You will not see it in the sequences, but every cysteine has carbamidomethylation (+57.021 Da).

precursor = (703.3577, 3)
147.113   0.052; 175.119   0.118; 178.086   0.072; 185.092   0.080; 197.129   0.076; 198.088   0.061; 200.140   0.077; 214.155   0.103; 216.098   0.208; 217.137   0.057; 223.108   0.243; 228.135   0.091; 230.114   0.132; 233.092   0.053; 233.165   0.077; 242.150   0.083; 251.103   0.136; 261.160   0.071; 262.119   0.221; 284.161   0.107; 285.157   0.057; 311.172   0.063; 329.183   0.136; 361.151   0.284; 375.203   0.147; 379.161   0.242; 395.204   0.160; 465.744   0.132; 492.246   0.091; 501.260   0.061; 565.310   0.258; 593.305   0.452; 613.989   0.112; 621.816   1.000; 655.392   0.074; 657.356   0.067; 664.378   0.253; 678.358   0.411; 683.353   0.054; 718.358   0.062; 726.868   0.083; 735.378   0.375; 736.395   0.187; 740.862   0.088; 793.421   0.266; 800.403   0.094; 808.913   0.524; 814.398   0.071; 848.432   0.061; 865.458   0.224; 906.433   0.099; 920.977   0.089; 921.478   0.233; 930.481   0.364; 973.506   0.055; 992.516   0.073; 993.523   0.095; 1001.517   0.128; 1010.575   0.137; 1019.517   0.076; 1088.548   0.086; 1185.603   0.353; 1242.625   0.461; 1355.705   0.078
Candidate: YSQLFNLGPSAHEVGIGYR [almost certain, 99%]
Calculated monoisotopic mass: 2107.0487 Da; Intensity explained: 82%; Cleavages seen: 15 of 18; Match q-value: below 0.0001; Protein match: TonB-dependent siderophore receptor (GPY51_10465, A0A6L9JKD7); Measured neutral mass: 2107.051 Da
Peak identities:
147.113   0.052 unknown; 175.119   0.118 y(1); 178.086   0.072 unknown; 185.092   0.080 internal-PS; 197.129   0.076 unknown; 198.088   0.061 internal-SQ-H2O; 200.140   0.077 internal-NL-CO; 214.155   0.103 internal-QL-CO; 216.098   0.208 internal-SQ; 217.137   0.057 unknown; 223.108   0.243 a(2); 228.135   0.091 internal-NL; 230.114   0.132 unknown; 233.092   0.053 b(2)-H2O; 233.165   0.077 internal-LF-CO; 242.150   0.083 internal-QL; 251.103   0.136 b(2); 261.160   0.071 internal-LF; 262.119   0.221 internal-FN; 284.161   0.107 unknown; 285.157   0.057 internal-NLG; 311.172   0.063 internal-SQL-H2O; 329.183   0.136 internal-SQL; 361.151   0.284 b(3)-H2O; 375.203   0.147 internal-LFN; 379.161   0.242 b(3); 395.204   0.160 y(3); 465.744   0.132 y(8)++; 492.246   0.091 b(4); 501.260   0.061 y(9)++; 565.310   0.258 y(5); 593.305   0.452 y(11)++; 613.989   0.112 unknown; 621.816   1.000 y(12)++; 655.392   0.074 unknown; 657.356   0.067 unknown; 664.378   0.253 y(6); 678.358   0.411 y(13)++; 683.353   0.054 unknown; 718.358   0.062 unknown; 726.868   0.083 y(14)-NH3++; 735.378   0.375 y(14)++; 736.395   0.187 unknown; 740.862   0.088 unknown; 793.421   0.266 y(7); 800.403   0.094 y(15)-NH3++; 808.913   0.524 y(15)++; 814.398   0.071 unknown; 848.432   0.061 b(7)-H2O; 865.458   0.224 y(16)++; 906.433   0.099 b(8)-NH3; 920.977   0.089 y(17)-NH3++; 921.478   0.233 unknown; 930.481   0.364 y(8); 973.506   0.055 unknown; 992.516   0.073 unknown; 993.523   0.095 unknown; 1001.517   0.128 y(9); 1010.575   0.137 unknown; 1019.517   0.076 unknown; 1088.548   0.086 y(10); 1185.603   0.353 y(11); 1242.625   0.461 y(12); 1355.705   0.078 y(13)

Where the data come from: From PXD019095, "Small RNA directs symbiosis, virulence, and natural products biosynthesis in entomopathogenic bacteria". Derived from Photorhabdus laumondii. The study examines how the Hfq-dependent small RNA ArcZ controls specialized metabolite production in entomopathogenic bacteria by base-pairing with the mRNA of the repressor HexA. Label-free proteomics of bacterial cell pellets was used alongside transcriptomics to describe the regulon. The enzyme used for digestion was trypsin. The measurements were made on Q Exactive.